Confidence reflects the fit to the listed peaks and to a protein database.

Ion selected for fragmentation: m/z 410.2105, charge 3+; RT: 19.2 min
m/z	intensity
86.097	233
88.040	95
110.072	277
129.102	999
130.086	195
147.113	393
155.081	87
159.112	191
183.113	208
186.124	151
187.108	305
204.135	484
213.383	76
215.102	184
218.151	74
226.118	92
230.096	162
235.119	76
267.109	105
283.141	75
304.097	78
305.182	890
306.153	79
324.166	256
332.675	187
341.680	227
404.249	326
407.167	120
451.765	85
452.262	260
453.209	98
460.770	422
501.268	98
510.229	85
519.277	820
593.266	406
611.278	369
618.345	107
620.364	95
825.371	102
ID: SVHEGTVDVTGK
Reliability: 99%
Mods: none
Molecular formula: C51H85N15O20
Calculated mass: 1227.6095 Da
Cleavages seen: 10 of 11
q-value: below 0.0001
Residues the ladder does not order: S1-V2
Peak identities: 147.113 y1, 204.135 y2, 305.182 y3, 404.249 y4, 519.277 y5, 618.345 y6, 187.108 b2, 324.166 b3, 453.209 b4, 510.229 b5, 611.278 b6, 825.371 b8, 129.102 y1-H2O, 130.086 y1-NH3, 186.124 y2-H2O, 501.268 y5-H2O, 306.153 b3-H2O, 593.266 b6-H2O, 159.112 a2, 215.102 internal-VD, 267.109 internal-HE, 88.040 imm D, 110.072 imm H

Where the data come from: Sample species: Maribacter sp. MAR_2009_72. The proteins underwent trypsin digestion. The peptide ions were fragmented by HCD; the mass spectrometer was Q Exactive HF.